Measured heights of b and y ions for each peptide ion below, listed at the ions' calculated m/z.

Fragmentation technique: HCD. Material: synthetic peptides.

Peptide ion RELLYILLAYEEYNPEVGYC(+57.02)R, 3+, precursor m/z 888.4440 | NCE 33
175.1190 18 y1
335.1496 12 y2
394.7369 10 b6^2
440.7027 13 y7^2
451.2789 15 b7^2
507.8210 16 b8^2
543.3395 21 b9^2
555.2344 37 y4
654.3028 18 y5
788.4665 33 b6
880.3982 100 y7
901.5505 38 b7
994.4411 24 y8
1014.6346 21 b8
1085.6718 32 b9
1157.5044 18 y9
1506.8203 16 b12
1578.6530 7 y12

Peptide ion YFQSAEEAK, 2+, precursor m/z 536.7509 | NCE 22
147.1128 3 y1
218.1499 8 y2
274.1397 1 y5^2
311.1390 63 b2
347.1925 4 y3
381.6851 16 y7^2
439.1976 19 b3
455.2193 16 y8^2
476.2351 7 y4
526.2296 4 b4
547.2722 11 y5
597.2667 2 b5
634.3043 56 y6
726.3093 1 b6
762.3629 100 y7
855.3519 1 b7
909.4312 14 y8
926.3890 1 b8

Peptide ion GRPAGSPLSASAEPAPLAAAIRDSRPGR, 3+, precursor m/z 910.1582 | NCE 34
175.1190 34 y1
214.1299 46 b2
286.6668 10 y5^2
312.1666 6 b7^2
329.1932 24 y3
412.2247 12 b9^2
526.2732 9 b6
572.3263 46 y5
639.8255 8 b14^2
687.3533 8 y6
774.4419 41 y15^2
894.4792 15 b10
1021.5607 14 b22^2
1052.5483 9 b12
1079.0742 100 b23^2
1102.1007 15 y22^2
1181.5909 52 b13
1258.1724 25 y26^2
1277.6779 9 b27^2
1278.6437 11 b14
1349.6808 14 b15

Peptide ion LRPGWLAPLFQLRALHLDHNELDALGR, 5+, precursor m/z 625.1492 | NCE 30
175.1190 2 y1
232.1404 3 y2
270.1924 5 b2
305.6766 7 b5^2
345.2245 3 y3
362.2187 16 b6^2
397.7372 24 b7^2
416.2616 13 y4
424.2667 2 b4
446.2636 2 b8^2
463.9005 1 y12^3
502.8056 1 b9^2
512.7621 10 y9^2
525.2742 1 y14^3
531.2885 12 y5
570.2756 3 y10^2
576.3398 1 b10^2
577.3079 1 y15^3
610.3460 34 b5
615.0026 1 y16^3
626.8177 5 y11^2
644.3726 10 y6
657.6888 2 y17^3
706.7116 19 y18^3
723.4301 36 b6
744.4063 13 y19^3
745.7603 1 b19^3
751.8892 1 y13^2
773.4152 6 y7
776.7572 100 y20^3
787.4077 2 y14^2
794.4672 24 b7
800.4363 18 y21^3
826.7888 2 b21^3
838.1310 1 y22^3
865.4583 1 y15^2
887.4581 7 y8
891.5200 1 b8
986.0296 1 y17^2
1004.6040 1 b9
1024.5171 4 y9
1059.5638 2 y18^2
1116.1058 1 y19^2
1139.5439 3 y10

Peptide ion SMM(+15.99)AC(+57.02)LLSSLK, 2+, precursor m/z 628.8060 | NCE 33
147.1128 50 y1
219.0798 46 b2
260.1969 20 y2
347.2289 22 y3
366.1152 31 b3
434.2609 63 y4
437.1523 6 b4
519.7698 28 y9^2
547.3450 35 y5
660.4291 31 y6
820.4597 64 y7
891.4968 100 y8
1038.5322 50 y9

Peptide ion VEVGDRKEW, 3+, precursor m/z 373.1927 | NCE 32
205.0972 16 y1
229.1183 14 b2
309.6715 9 y4^2
367.1850 3 y5^2
385.2082 2 b4
395.6957 21 y6^2
445.2299 23 y7^2
462.2347 3 y3
509.7513 5 y8^2
618.3358 12 y4
733.3628 7 y5
790.3842 100 y6
889.4526 6 y7

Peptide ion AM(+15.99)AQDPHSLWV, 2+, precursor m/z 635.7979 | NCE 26
118.0863 9 y1
219.0798 77 b2
290.1169 29 b3
304.1656 40 y2
418.1755 13 b4
427.6767 4 b8^2
484.2187 16 b9^2
504.2816 4 y4
533.2025 29 b5
577.2584 24 b10^2
600.2793 11 y10^2
641.3406 9 y5
738.3933 95 y6
767.3141 6 b7
853.4203 21 y7
967.4302 52 b9
981.4789 21 y8
1052.5160 100 y9
1153.5095 12 b10
1199.5514 3 y10